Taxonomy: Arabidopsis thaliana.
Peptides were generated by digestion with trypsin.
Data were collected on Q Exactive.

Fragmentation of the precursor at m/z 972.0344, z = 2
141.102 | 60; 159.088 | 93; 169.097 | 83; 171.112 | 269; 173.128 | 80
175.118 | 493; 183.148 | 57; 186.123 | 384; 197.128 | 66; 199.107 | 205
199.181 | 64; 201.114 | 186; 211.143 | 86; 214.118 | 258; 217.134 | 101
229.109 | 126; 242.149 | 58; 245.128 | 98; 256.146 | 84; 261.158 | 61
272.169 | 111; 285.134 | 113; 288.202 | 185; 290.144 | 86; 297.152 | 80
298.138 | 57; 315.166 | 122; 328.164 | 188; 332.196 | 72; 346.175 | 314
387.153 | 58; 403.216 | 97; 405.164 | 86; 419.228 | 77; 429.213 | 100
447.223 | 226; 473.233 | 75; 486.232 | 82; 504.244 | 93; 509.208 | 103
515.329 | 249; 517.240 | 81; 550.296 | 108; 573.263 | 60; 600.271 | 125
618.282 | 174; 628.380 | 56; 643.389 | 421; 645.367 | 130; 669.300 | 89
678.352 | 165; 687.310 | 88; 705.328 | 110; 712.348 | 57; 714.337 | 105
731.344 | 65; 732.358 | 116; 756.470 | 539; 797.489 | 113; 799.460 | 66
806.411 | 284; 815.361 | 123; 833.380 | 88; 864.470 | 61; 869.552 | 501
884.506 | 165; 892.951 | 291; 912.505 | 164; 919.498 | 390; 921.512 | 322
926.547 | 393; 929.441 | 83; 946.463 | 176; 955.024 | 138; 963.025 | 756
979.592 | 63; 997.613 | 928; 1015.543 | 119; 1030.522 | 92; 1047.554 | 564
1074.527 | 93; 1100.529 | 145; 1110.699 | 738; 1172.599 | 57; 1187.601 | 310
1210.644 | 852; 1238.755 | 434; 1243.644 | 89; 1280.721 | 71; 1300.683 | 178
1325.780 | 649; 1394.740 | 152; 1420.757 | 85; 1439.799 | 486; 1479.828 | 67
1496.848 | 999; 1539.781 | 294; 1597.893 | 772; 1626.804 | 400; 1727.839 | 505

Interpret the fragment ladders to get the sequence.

The precursor at m/z 972.0344 with charge 2+ has a neutral mass of 1942.054 Da.

y ions read from the C-terminal end; the starting point is water plus a proton (19.018):
y1 175.118: +156.100 = R
y2 288.202: +113.084 = L/I
y4 515.329: +227.127 = a gap (could be A + R, or L/I + N, or Q + V, in either order)
y5 643.389: +128.060 = Q
y6 756.470: +113.081 = L/I
y7 869.552: +113.082 = L/I
y8 997.613: +128.061 = Q
y9 1110.699: +113.086 = L/I
y10 1238.755: +128.056 = Q
y11 1325.780: +87.025 = S
y13 1496.848: +171.068 = a gap (could be G + N, in either order)
y14 1597.893: +101.045 = T
Step from the last y ion to MH+: 345.17 = a gap (residues unknown)

From the N-terminus, the b series, with one proton (1.007) as its origin:
b2 199.107: +198.100 = a gap (could be P + T, in either order)
b3 346.175: +147.068 = F
b4 447.223: +101.048 = T
b5 504.244: +57.021 = G
b6 618.282: +114.038 = N
b7 705.328: +87.046 = S
b8 833.380: +128.052 = Q
b9 946.463: +113.083 = L/I
b10 1074.527: +128.064 = Q
b11 1187.601: +113.074 = L/I
b12 1300.683: +113.082 = L/I

Sequence with mass gaps: <gap 198.100>FTGNSQLQLLQ<gap 227.127>LR. Each L may be isoleucine.

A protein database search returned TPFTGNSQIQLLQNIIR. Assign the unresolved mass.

198.100 Da is TP, whose residues add up to 198.100.
227.127 Da is NI, whose residues add up to 227.127.
Whole peptide: calculated 1942.064 Da, measured 1942.054.

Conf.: 0.99
Assignments: 171.112 = a(2) | 175.118 = y(1) | 199.107 = b(2) | 217.134 = internal PF-CO | 242.149 = internal QI | 245.128 = internal PF | 288.202 = y(2) | 328.164 = b(3)-H2O | 346.175 = b(3) | 419.228 = a(4) | 429.213 = b(4)-H2O | 447.223 = b(4) | 486.232 = b(5)-H2O | 504.244 = b(5) | 515.329 = y(4) | 517.240 = internal PFTGN | 600.271 = b(6)-H2O | 618.282 = b(6) | 643.389 = y(5) | 687.310 = b(7)-H2O | 705.328 = b(7) | 756.470 = y(6) | 799.460 = y(14)(2+) | 815.361 = b(8)-H2O | 833.380 = b(8) | 864.470 = y(15)-NH3(2+) | 869.552 = y(7) | 912.505 = y(16)-H2O(2+) | 921.512 = y(16)(2+) | 929.441 = b(9)-NH3 | 946.463 = b(9) | 963.025 = parent-H2O(2+) | 997.613 = y(8) | 1074.527 = b(10) | 1110.699 = y(9) | 1187.601 = b(11) | 1238.755 = y(10) | 1300.683 = b(12) | 1325.780 = y(11) | 1479.828 = y(13)-NH3 | 1496.848 = y(13) | 1597.893 = y(14)
Probably mixed in: NVTSTDLYQLQQFLDR/2 at m/z 970.99, with 214.118 = b(2) | 290.144 = y(2) | 315.166 = b(3) | 550.296 = y(4) | 678.352 = y(5) | 806.411 = y(6) | 919.498 = y(7) | 1047.554 = y(8) | 1539.781 = y(12) | 1626.804 = y(13)